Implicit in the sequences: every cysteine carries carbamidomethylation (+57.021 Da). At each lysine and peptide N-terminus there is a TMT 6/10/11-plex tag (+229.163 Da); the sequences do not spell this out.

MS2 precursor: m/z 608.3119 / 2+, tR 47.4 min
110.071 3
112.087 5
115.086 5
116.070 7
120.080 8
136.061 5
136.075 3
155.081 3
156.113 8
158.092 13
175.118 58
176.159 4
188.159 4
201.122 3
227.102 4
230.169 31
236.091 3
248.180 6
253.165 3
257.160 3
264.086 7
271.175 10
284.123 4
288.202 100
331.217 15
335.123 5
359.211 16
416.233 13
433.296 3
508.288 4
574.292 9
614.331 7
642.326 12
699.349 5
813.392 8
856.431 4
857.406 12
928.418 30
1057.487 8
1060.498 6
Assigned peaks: 288.202 -> y2, 175.118 -> y1, 230.169 -> intact tag, 928.418 -> b7, 359.211 -> b1, 331.217 -> a1, 416.233 -> b2, 158.092 -> y1-NH3, 857.406 -> y8, 642.326 -> b4, 271.175 -> y2-NH3, 574.292 -> y5, 813.392 -> b6, 614.331 -> a4, 699.349 -> b5, 112.087 -> imm(R-NH3), 227.102 -> internal PE, 284.123 -> internal GPE, 155.081 -> internal GP
Candidate: EGPEGNDIR
Probability correct: 99%
Elemental formula: C47[13C]4H83N14[15N]O19
Explained intensity: 78%
Bond coverage: 7 of 8
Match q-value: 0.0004
Precursor neutral mass: 1214.609 Da

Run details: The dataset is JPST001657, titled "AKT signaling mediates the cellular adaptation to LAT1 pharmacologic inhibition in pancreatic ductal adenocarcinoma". The material is from Homo sapiens. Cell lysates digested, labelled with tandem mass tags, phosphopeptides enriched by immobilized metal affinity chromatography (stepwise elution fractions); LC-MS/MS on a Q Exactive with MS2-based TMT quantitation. Recorded for this sample: strain: MIA PaCa-2; material: cells. The digest was prepared with trypsin. These spectra were measured on Q Exactive.